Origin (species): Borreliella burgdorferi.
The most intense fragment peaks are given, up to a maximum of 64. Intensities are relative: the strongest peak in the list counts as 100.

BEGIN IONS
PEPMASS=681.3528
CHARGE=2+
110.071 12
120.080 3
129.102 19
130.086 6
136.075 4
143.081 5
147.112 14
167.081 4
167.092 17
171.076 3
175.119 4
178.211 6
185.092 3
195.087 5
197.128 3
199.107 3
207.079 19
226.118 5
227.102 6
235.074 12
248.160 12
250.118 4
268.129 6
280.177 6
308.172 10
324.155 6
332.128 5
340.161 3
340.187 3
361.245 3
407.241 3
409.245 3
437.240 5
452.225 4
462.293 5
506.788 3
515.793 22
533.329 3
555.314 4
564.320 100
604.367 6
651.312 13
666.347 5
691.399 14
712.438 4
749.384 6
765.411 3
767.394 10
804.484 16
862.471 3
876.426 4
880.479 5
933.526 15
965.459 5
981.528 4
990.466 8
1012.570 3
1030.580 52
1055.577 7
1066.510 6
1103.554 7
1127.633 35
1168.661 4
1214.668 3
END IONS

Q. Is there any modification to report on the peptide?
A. Yes (oxidation on M1).

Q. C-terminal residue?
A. Residue: lysine (K).

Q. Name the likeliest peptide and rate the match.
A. M[+15.9949]SPPEISAATLTK (high, 99%)

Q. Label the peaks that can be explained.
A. 564.320 y11^2+; 1030.580 y10; 1127.633 y11; 515.793 y10^2+; 129.102 y1-H2O; 207.079 a2; 804.484 y8; 933.526 y9; 691.399 y7; 147.112 y1; 235.074 b2; 248.160 y2; 130.086 y1-NH3; 268.129 b3-CH4SO; 604.367 y6; 324.155 int. PPE; 227.102 int. PE; 332.128 b3; 143.081 int. AA; 437.240 int. PPEI; 462.293 y4; 167.081 int. SP-H2O; 555.314 y11-H2O^2+; 361.245 y3; 199.107 int. PE-CO; 506.788 y10-H2O^2+; 171.076 b2-CH4SO; 533.329 y5; 1012.570 y10-H2O; 340.187 int. PEI; 1214.668 y12; 185.092 int. SP

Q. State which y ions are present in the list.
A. y1, y2, y3, y4, y5, y6, y7, y8, y9, y10, y11 and y12.

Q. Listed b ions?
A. b2 and b3.

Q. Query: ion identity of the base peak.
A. You are looking at y11^2+ at m/z 564.320, which corresponds to the last 11 residues (PPEISAATLTK), charge 2+.

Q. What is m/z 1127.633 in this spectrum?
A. m/z: 1127.633 | Ion: y11 | Description: the last 11 residues (PPEISAATLTK), charge 1+